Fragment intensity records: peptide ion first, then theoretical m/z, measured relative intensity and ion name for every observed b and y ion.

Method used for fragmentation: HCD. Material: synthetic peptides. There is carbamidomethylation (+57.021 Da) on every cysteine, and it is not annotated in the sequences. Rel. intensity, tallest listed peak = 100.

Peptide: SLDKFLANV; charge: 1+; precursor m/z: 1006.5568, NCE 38
[118.086,83] "y1";
[201.123,100] "b2";
[316.150,28] "b3";
[444.245,38] "b4";
[563.319,18] "y5";
[591.314,59] "b5"

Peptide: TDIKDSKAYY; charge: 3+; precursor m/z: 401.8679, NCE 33
[182.081,100] "y1";
[217.082,32] "b2";
[330.166,3] "b3";
[345.145,20] "y2";
[437.719,28] "y7++";
[494.261,9] "y8++";
[544.277,9] "y4";
[551.774,5] "y9++";
[573.288,5] "b5";
[631.309,15] "y5";
[660.320,7] "b6";
[746.336,29] "y6";
[874.430,32] "y7"

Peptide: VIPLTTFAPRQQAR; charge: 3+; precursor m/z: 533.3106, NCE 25
[175.119,1] "y1";
[213.160,8] "b2";
[310.213,1] "b3";
[378.217,1] "y6++";
[413.736,1] "y7++";
[423.297,1] "b4";
[487.270,1] "y8++";
[502.273,1] "y4";
[537.794,4] "y9++";
[588.318,28] "y10++";
[644.860,9] "y11++";
[693.386,100] "y12++";
[749.928,1] "y13++";
[755.427,1] "y6"

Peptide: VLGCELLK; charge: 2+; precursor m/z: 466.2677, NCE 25
[147.113,2] "y1";
[213.160,19] "b2";
[260.197,2] "y2";
[270.181,1] "b3";
[331.681,1] "y5++";
[360.191,1] "y6++";
[373.281,1] "y3";
[416.733,7] "y7++";
[430.212,1] "b4";
[502.324,1] "y4";
[559.254,1] "b5";
[662.354,3] "y5";
[672.339,1] "b6";
[719.376,100] "y6";
[785.423,1] "b7";
[832.460,24] "y7"

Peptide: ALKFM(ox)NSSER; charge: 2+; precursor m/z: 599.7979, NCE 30
[175.119,14] "y1";
[185.128,7] "b2";
[313.223,4] "b3";
[370.156,1] "y6++";
[391.194,2] "y3";
[460.292,15] "b4";
[478.226,7] "y4";
[507.737,100] "y8++";
[564.279,22] "y9++";
[592.269,18] "y5";
[607.327,2] "b5";
[739.304,27] "y6";
[886.372,72] "y7";
[1014.467,22] "y8"

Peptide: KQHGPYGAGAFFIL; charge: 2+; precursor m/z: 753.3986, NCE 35
[132.102,4] "y1";
[245.186,28] "y2";
[257.161,5] "b2";
[384.693,3] "b7++";
[392.254,2] "y3";
[394.220,12] "b3";
[420.212,8] "b8++";
[448.722,23] "b9++";
[451.241,8] "b4";
[484.241,100] "b10++";
[557.775,98] "b11++";
[631.309,48] "b12++";
[687.851,4] "b13++";
[711.357,12] "b6";
[768.379,7] "b7";
[839.416,14] "b8";
[896.437,9] "b9";
[967.474,42] "b10";
[1114.543,54] "b11";
[1261.611,30] "b12";
[1374.695,2] "b13"

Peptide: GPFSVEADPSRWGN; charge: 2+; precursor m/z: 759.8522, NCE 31
[133.061,2] "y1";
[155.081,23] "b2";
[190.082,1] "y2";
[302.150,15] "b3";
[376.162,4] "y3";
[389.182,14] "b4";
[488.250,6] "b5";
[532.263,2] "y4";
[572.275,1] "b11++";
[617.293,4] "b6";
[619.295,3] "y5";
[688.330,3] "b7";
[716.347,100] "y6";
[731.341,2] "y13++";
[803.357,7] "b8";
[831.374,21] "y7";
[902.411,31] "y8";
[1031.454,51] "y9";
[1130.522,18] "y10";
[1143.543,5] "b11";
[1217.555,21] "y11";
[1364.623,4] "y12"

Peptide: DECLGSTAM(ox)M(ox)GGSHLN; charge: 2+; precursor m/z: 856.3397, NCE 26
[245.077,16] "b2";
[405.107,81] "b3";
[575.213,18] "b5";
[584.279,21] "y6";
[731.314,18] "y7";
[734.305,34] "y14++";
[878.349,28] "y8";
[949.387,54] "y9";
[1050.434,20] "y10";
[1137.466,41] "y11";
[1194.488,100] "y12";
[1307.572,20] "y13"